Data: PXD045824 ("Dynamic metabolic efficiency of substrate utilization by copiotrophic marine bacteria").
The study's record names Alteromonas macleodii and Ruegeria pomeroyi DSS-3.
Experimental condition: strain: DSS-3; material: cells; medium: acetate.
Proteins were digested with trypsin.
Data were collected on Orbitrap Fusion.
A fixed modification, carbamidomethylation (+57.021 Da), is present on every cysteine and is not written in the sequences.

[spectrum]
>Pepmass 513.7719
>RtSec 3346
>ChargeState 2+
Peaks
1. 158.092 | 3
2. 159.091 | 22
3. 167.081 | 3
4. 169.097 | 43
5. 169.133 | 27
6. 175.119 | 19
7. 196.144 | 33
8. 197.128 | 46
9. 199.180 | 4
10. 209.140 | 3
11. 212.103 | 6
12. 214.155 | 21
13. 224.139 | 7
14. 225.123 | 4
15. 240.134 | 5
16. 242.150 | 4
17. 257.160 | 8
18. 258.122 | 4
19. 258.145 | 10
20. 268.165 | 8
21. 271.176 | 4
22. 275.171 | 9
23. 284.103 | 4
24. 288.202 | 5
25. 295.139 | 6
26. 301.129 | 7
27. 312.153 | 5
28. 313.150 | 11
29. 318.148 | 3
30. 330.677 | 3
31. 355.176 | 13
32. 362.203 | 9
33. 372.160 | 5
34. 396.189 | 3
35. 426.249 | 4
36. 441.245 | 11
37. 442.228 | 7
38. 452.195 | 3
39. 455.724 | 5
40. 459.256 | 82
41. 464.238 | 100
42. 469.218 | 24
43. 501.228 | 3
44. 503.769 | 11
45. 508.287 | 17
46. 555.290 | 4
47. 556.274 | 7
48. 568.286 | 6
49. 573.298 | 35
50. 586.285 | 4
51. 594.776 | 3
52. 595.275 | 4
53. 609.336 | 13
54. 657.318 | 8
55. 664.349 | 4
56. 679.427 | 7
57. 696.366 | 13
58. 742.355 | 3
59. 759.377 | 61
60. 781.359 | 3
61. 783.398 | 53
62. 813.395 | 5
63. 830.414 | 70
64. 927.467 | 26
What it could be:
1. VPAWNPSQK | 99%
Mass error: -0.2 ppm; Cleavages seen: 7 of 8; Species: Ruegeria pomeroyi
Explained peaks:
| m/z | ion |
|---|---|
| 159.091 | immonium W |
| 169.097 | internal-PA |
| 169.133 | a2 |
| 197.128 | b2 |
| 212.103 | internal-NP |
| 257.160 | y2-H2O |
| 258.122 | internal-AW |
| 258.145 | y2-NH3 |
| 268.165 | b3 |
| 275.171 | y2 |
| 295.139 | internal-PSQ-H2O |
| 301.129 | internal-WN |
| 313.150 | internal-PSQ |
| 355.176 | internal-PAW |
| 362.203 | y3 |
| 441.245 | y4-H2O |
| 442.228 | y4-NH3 |
| 455.724 | y8-NH3++ |
| 459.256 | y4 |
| 464.238 | y8++ |
| 469.218 | internal-PAWN |
| 555.290 | y5-H2O |
| 556.274 | y5-NH3 |
| 568.286 | b5 |
| 573.298 | y5 |
| 742.355 | y6-NH3 |
| 759.377 | y6 |
| 813.395 | y7-NH3 |
| 830.414 | y7 |
| 927.467 | y8 |